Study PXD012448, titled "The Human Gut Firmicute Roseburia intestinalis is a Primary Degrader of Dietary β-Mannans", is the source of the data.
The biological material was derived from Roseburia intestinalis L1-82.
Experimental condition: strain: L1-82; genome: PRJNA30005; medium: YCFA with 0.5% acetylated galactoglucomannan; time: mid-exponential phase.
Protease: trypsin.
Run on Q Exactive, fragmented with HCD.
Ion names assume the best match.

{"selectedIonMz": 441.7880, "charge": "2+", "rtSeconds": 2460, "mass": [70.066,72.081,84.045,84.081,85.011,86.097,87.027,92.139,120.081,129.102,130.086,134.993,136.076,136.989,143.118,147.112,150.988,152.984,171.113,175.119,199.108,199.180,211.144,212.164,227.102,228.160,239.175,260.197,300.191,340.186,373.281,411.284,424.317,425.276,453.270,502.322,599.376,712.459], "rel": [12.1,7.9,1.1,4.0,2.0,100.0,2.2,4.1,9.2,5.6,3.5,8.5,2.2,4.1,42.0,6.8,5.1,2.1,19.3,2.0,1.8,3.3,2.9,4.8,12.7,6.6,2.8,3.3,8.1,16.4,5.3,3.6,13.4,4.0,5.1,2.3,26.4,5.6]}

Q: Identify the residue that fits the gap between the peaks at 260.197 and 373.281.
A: Gap: 113.084 | Match: leucine or isoleucine (L/I) | Residue mass: 113.084

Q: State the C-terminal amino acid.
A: Lysine, written K.

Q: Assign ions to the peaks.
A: [(70.066, "imm. P"), (84.045, "imm. E-H2O"), (84.081, "imm. K-NH3"), (86.097, "imm. L/I"), (129.102, "y1-H2O+"), (130.086, "y1-NH3+"), (143.118, "a2+"), (147.112, "y1+"), (171.113, "b2+"), (199.108, "internal-PE-CO"), (211.144, "internal-LP"), (227.102, "internal-PE"), (260.197, "y2+"), (300.191, "y5++"), (340.186, "internal-LPE"), (373.281, "y3+"), (453.270, "internal-LLPE"), (502.322, "y4+"), (599.376, "y5+"), (712.459, "y6+")]

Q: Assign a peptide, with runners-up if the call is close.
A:
* GLLPELLK (prob. 99%)

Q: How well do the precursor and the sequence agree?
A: The calculated value is m/z 441.7866, and the resulting error is +3.2 ppm.

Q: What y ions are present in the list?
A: y1, y2, y3, y4, y5 and y6.

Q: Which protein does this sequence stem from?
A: UDP-N-acetylglucosamine--N-acetylmuramyl-(pentapeptide) pyrophosphoryl-undecaprenol N-acetylglucosamine transferase (murG, C7G5S0), residues 215 to 222.